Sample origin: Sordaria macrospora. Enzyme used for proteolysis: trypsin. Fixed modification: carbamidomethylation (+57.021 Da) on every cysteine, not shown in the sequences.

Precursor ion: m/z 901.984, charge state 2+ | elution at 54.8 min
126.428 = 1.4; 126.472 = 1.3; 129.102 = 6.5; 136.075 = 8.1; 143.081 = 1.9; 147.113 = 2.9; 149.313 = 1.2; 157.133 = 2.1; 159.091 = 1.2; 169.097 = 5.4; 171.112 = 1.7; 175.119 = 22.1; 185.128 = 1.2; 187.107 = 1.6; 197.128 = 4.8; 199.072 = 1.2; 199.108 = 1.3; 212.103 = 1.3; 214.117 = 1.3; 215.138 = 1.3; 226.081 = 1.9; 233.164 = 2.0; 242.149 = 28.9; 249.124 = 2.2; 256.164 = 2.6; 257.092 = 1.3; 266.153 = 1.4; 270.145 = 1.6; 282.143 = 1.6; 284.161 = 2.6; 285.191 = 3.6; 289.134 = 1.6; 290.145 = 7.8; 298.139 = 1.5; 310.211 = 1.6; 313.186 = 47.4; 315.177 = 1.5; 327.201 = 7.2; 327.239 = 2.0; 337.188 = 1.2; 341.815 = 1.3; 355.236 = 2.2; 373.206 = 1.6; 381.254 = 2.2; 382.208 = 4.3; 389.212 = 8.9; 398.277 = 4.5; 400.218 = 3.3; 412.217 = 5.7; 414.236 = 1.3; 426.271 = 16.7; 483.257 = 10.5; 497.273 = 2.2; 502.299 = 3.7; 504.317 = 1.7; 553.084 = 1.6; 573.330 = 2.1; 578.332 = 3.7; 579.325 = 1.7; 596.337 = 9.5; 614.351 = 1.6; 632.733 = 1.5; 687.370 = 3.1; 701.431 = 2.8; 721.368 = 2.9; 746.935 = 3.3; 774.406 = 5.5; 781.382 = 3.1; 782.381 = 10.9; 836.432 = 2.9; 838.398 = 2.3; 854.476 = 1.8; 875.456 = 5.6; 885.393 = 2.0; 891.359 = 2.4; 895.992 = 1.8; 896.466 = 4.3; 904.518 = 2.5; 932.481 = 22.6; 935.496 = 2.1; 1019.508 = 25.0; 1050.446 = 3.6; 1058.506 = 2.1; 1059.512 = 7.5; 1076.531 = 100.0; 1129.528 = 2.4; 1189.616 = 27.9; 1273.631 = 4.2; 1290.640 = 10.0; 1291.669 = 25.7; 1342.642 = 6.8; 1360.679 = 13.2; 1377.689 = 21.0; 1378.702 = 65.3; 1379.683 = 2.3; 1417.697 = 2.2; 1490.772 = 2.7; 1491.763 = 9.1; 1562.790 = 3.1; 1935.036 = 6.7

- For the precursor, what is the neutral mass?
  (m/z − 1.00728) × 2 = 1801.953 Da.

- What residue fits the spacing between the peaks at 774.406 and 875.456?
  Between the peaks lies a gap of 101.050, matching threonine (T), for which the residue mass is 101.048.

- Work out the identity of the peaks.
  175.12	y1 +R
290.15	y2 +D
389.21	y3 +V
502.30	y4 +L
573.33	y5 +A
687.37	y6 +N
774.41	y7 +S
875.46	y8 +T
932.48	y9 +G
1019.51	y10 +S
1076.53	y11 +G
1189.62	y12 +L
1290.64	y13 +T
1377.69	y14 +S
1490.77	y15 +I
143.08	b2 +AA
242.15	b3 +V
313.19	b4 +A
426.27	b5 +I
614.35	b7 +ST
1058.51	y11-H2O
1059.51	y11-NH3
1273.63	y13-NH3
1360.68	y14-NH3
596.34	b7-H2O
285.19	a4
398.28	a5
157.13	int AI-CO
171.11	int AV
185.13	int AI
197.13	int TL-H2O
215.14	int TL
355.24	int AVAI
373.21	int AIST

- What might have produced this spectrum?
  {"AAVAISTLGSGTSNALVDR": 0.99}

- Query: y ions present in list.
  y1, y2, y3, y4, y5, y6, y7, y8, y9, y10, y11, y12, y13, y14 and y15.

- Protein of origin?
  BTB domain-containing protein (SMACR_02907, A0A8S8ZYY8), residues 441 to 459.

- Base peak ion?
  The ion y11 gives the peak at m/z 1076.531; it corresponds to the last 11 residues (GSGTSNALVDR), charge 1+.